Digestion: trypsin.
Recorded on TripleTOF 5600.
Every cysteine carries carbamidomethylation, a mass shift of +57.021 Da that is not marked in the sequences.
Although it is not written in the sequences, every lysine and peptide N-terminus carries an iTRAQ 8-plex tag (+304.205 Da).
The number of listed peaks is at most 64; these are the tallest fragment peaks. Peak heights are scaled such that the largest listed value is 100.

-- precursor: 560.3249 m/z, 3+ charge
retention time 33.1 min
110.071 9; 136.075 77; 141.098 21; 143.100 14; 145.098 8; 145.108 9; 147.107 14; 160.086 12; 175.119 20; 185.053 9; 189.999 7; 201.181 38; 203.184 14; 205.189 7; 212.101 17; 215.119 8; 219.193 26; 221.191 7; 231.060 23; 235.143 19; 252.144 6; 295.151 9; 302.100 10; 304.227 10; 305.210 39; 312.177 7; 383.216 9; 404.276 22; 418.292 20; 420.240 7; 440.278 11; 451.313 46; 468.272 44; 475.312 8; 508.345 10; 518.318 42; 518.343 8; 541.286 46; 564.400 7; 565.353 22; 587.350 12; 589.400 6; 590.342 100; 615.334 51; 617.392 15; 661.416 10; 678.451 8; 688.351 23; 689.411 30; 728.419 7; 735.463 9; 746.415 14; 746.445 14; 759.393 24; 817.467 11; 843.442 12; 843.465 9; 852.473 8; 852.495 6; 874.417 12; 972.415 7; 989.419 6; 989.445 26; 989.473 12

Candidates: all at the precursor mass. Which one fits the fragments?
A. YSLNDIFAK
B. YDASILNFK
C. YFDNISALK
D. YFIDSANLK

Candidate D: YFIDSANLK.

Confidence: 0.99
Ion assignments: 451.313 = y1; 564.400 = y2; 678.451 = y3; 468.272 = b1; 615.334 = b2; 728.419 = b3; 843.465 = b4; 661.416 = y3-NH3; 440.278 = a1; 587.350 = a2; 136.075 = immonium Y; 305.210 = whole tag
Likely co-fragmented peptide: VNVEAPNVNMEGLGGK (4+, m/z 559.81): 518.318 = b2; 565.353 = y3; 617.392 = b3; 735.463 = y5; 817.467 = b5